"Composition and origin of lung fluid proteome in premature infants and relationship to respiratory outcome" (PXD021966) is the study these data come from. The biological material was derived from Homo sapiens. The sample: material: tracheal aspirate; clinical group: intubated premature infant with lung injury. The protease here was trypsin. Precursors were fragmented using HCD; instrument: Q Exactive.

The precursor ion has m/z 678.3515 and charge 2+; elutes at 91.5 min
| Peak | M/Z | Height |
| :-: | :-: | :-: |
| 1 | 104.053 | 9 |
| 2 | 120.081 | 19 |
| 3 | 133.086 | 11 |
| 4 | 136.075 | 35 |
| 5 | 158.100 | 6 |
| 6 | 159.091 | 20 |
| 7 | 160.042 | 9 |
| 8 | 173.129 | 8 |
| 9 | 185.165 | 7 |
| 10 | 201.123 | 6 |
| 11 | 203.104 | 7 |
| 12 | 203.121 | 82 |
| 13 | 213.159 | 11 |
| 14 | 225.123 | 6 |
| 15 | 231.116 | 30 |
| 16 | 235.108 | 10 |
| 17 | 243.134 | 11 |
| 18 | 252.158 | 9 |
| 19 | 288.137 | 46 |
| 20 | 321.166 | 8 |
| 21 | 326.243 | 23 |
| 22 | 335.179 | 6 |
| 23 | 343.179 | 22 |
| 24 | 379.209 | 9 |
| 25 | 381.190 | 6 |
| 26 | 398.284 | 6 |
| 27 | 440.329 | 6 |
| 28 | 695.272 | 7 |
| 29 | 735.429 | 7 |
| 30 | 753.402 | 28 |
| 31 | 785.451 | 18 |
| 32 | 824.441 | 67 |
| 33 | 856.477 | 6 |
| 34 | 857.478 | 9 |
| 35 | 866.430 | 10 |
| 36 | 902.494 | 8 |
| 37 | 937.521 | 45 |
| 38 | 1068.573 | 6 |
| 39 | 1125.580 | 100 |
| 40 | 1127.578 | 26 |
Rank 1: MVGMLANFLGFR
Match confidence: 99%
Modified residues: none; Chemical formula: C62H98N16O14S2; Monoisotopic mass: 1354.6890 Da; Precursor error: -0.4 ppm; From protein: Angiotensinogen (AGT, P01019); Organism: Homo sapiens; Peptide ends: one end was not made by the enzyme; Order taken from the database: M1-V2, N7-L9, G10-R12
Ion assignments: y3 +GFR 379.209; y6 +NFL 753.402; y7 +A 824.441; y8 +L 937.521; y9 +M 1068.573; y10 +G 1125.580; b2 +MV 231.116; b3 +G 288.137; a2 203.121; immonium M 104.053; immonium F 120.081